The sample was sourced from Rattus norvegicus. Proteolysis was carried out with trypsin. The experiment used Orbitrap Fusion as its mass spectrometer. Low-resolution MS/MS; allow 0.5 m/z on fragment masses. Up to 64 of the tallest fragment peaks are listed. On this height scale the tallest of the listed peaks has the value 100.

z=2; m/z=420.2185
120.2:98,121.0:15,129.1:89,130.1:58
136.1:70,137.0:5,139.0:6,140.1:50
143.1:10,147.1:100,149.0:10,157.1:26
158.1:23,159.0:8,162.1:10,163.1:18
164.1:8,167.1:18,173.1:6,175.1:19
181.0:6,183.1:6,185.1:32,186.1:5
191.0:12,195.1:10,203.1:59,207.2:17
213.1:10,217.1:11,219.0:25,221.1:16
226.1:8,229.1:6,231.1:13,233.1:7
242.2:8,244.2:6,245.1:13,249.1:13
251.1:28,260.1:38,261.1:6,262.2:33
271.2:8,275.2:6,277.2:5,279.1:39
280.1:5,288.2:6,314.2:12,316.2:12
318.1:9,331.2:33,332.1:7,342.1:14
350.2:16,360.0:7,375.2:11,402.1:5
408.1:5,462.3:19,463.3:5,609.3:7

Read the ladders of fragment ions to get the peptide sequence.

The precursor at m/z 420.2185 with charge 2+ has a neutral mass of 838.422 Da.

y series, read from the C-terminus, starting from water plus a proton (19.018):
y1 147.1: +128.1 = K/Q
y2 260.1: +113.0 = L/I
y3 331.2: +71.1 = A
y4 462.3: +131.1 = M
y5 609.3: +147.0 = F
What remains between the final y ion and the whole peptide (MH+)? 230.1 = possibly D + D, or E + T, or M + V (order not shown)

Combined: [gap 230.1]FMAL(K/Q). These steps give only the mass of each gap. L = Leu or Ile.

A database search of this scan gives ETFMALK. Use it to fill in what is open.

230.1: ET, 230.090 by calculation
Calculated mass 838.426 Da; observed 838.422 Da.

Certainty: 99%
Assigned peaks: F immonium 120.2 | y1-H2O 129.1 | y1 147.1 | a2 203.1 | b2-H2O 213.1 | b2 231.1 | y2-H2O 242.2 | y2 260.1 | y3-NH3 314.2 | y3 331.2 | a3 350.2 | b3-H2O 360.0 | y4 462.3 | y4 isotope 463.3 | y5 609.3